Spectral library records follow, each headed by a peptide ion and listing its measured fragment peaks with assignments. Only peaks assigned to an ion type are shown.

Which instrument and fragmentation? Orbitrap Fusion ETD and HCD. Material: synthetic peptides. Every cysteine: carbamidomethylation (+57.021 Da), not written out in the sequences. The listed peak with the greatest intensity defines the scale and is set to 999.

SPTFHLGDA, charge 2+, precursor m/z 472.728
429.2101=999[y8++]  760.3598=671[y7]  157.0969=664[a2]  185.0916=424[b2]  110.0712=310[H immonium]  386.1810=304[internal TFH]
512.2454=301[y5]  659.3120=296[y6]  120.0807=215[F immonium]  570.2659=194[b5]  205.0817=175[y2]  499.2642=174[internal TFHL]
483.2340=160[internal PTFH]  428.1986=113[b8++]  286.1407=111[b3]  857.4183=110[y8]  552.2554=104[b5-H2O]  742.3577=97[y7-H2O]
455.2386=95[internal FHLG]  423.1960=95[internal HLGD]  596.3267=94[internal PTFHL]  419.1978=91[b8-H2O++]  375.1869=84[y4]  398.2177=82[internal FHL]
187.0710=66[y2-H2O]  368.1727=61[internal TFH-H2O]  542.2729=58[a5]  740.3647=49[b7]  855.3932=29[b8]  371.6798=28[y7-H2O++]
262.1024=27[y3]  683.3469=26[b6]  665.3389=25[b6-H2O]  308.1715=23[internal HLG]
Chance of being right: 0.99

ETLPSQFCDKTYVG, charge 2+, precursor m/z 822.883
213.0867=999[b2-H2O]  651.2941=897[y11++]  1301.5822=837[y11]  326.1700=594[b3-H2O]  136.0756=502[Y immonium]  231.0973=475[b2]
313.1500=403[internal PSQ]  550.2456=394[y9-H2O++]  175.1071=389[y2]  735.2725=315[internal PSQFCD]  989.4373=258[y8]  295.1396=250[internal PSQ-H2O]
842.3711=239[y7]  185.0921=222[internal PS]  707.8369=194[y12++]  235.1453=189[internal YV-CO]  946.4073=177[b8-NH3]  567.3156=176[y5]
460.2189=172[internal PSQF]  1289.5740=165[b11-H2O]  1099.4879=148[y9-H2O]  642.7872=148[y11-NH3++]  203.1026=138[a2]  237.1237=130[internal TY-CO]
656.3249=121[b6]  263.1388=118[internal YV]  265.1185=107[internal TY]  1117.4952=106[y9]  645.2941=100[b11-H2O++]  620.2405=99[internal PSQFC]
1100.4755=98[y9-NH3]  1470.6500=98[b12]  157.0967=95[y2-H2O]  344.1820=91[b3]  1452.6478=88[b12-H2O]  682.3333=56[y6]
1307.6005=54[b11]  638.3179=49[b6-H2O]  101.0708=49[Q immonium]  551.2290=49[internal FCDK]  404.1583=48[internal CDK]  642.2827=45[y11-H2O++]
510.2554=44[b5-H2O]  803.3918=40[b7]  308.1064=39[internal FC]  211.1431=39[internal LP]  492.2788=39[internal KTYV]
Chance of being right: 0.99